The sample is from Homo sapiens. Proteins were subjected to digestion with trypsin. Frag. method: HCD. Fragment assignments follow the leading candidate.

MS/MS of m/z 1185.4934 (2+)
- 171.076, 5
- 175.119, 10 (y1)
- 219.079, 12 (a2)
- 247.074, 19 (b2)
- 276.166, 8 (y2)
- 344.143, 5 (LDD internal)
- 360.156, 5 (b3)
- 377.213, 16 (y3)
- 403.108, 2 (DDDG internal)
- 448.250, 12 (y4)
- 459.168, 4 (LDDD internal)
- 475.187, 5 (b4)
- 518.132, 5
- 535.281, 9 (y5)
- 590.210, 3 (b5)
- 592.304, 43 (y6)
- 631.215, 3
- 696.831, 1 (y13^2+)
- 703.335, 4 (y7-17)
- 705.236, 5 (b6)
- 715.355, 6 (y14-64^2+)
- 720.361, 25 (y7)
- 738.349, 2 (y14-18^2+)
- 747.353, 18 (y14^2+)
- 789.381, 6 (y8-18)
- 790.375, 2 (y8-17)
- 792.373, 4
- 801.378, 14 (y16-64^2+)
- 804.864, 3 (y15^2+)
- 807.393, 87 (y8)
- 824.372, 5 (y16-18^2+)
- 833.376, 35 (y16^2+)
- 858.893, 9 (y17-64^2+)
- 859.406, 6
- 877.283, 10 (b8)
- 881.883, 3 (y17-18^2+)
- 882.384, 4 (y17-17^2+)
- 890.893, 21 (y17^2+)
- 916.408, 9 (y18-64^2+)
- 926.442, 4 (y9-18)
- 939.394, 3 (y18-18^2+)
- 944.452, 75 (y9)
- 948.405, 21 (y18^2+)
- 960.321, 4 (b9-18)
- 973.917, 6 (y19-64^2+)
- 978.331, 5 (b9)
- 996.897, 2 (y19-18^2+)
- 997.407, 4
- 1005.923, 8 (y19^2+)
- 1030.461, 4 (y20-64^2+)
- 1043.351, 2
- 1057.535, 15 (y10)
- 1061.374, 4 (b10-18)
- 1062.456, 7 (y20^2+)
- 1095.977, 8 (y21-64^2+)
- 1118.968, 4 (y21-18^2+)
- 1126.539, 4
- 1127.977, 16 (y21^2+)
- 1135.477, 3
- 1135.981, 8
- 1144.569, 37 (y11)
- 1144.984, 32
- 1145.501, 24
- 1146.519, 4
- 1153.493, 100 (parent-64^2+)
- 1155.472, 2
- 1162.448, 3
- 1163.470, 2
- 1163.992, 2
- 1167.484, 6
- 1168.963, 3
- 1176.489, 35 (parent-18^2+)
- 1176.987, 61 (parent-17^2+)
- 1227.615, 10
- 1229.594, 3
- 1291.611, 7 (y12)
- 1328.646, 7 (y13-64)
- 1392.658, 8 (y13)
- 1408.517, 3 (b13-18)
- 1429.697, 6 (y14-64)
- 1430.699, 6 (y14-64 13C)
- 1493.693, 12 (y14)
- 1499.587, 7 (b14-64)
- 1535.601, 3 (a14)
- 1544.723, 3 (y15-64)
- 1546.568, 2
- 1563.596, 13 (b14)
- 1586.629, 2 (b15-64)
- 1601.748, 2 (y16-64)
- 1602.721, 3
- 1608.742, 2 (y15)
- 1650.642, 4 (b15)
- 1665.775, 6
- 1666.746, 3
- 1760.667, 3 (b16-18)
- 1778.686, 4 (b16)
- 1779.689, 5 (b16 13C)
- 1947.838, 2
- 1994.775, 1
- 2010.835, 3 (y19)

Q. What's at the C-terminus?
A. Arginine, i.e. R.

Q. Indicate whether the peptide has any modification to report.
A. Yes. Present: oxidation on M11.

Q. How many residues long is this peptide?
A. It contains 22 residues.

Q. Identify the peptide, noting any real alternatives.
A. DMLDDDGDTTM(ox)SLHSQGSATTR
Confidence: 0.99

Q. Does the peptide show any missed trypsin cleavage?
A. It has none.

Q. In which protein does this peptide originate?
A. C-type lectin domain family 1 member A (CLEC1A, Q8NC01), residues 10 to 31.

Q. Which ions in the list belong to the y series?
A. y1, y2, y3, y4, y5, y6, y7, y8, y9, y10, y11, y12, y13, y14, y15, y16, y17, y18, y19, y20 and y21.